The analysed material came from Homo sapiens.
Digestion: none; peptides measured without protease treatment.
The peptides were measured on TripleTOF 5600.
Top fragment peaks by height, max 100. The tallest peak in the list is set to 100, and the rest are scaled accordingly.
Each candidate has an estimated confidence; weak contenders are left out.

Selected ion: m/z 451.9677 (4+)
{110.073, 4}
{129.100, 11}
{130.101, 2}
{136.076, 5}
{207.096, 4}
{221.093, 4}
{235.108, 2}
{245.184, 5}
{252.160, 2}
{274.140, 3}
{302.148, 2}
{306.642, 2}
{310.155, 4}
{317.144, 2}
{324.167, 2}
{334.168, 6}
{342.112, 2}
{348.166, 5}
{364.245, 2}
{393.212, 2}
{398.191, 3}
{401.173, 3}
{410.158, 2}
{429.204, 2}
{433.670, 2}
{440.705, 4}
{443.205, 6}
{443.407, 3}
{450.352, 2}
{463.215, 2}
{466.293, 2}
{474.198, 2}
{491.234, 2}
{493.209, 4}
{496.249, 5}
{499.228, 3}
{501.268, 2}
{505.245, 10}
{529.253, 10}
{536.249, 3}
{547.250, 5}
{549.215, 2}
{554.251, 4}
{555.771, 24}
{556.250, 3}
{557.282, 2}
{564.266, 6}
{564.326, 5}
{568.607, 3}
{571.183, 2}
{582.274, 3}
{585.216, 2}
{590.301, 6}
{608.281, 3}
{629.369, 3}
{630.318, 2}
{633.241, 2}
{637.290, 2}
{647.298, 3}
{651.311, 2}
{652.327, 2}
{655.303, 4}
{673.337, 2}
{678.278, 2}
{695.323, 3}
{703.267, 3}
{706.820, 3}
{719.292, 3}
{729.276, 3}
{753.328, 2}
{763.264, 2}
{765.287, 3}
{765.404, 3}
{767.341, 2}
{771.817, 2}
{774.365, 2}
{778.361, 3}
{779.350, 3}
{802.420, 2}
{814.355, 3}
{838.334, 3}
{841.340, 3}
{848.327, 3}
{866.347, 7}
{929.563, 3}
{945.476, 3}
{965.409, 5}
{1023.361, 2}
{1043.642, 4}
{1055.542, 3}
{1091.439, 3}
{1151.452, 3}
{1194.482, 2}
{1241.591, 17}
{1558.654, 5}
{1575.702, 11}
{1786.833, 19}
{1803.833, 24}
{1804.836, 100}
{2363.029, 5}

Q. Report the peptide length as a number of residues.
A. It has 15 residues.

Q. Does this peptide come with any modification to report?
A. Yes. Modification(s): oxidation on M12.

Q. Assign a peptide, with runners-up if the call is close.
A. TKYGNMTEDHVM(+15.99)HLL (confident, 98%)

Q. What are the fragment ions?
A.
- 110.073: imm. H
- 136.076: imm. Y
- 245.184: y2
- 274.140: b5-NH3²⁺
- 348.166: b6²⁺
- 393.212: b3
- 398.191: int M(+15.99)HL
- 440.705: y7²⁺
- 463.215: b8²⁺
- 496.249: y8-H2O²⁺
- 505.245: y8²⁺
- 547.250: b5-NH3
- 555.771: y9²⁺
- 564.266: b5
- 568.607: y14³⁺
- 678.278: b6-NH3
- 695.323: b6
- 706.820: y12²⁺
- 765.404: y6
- 771.817: b13-H2O²⁺
- 778.361: b7-H2O
- 779.350: b7-NH3
- 945.476: y8-CH4SO
- 1241.591: y10
- 1558.654: y13-NH3
- 1575.702: y13
- 1804.836: prec

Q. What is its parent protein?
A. HLA class II histocompatibility antigen gamma chain (CD74, P04233), residues 132 to 146.

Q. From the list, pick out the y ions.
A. y2, y6, y7, y8, y9, y10, y12, y13 and y14.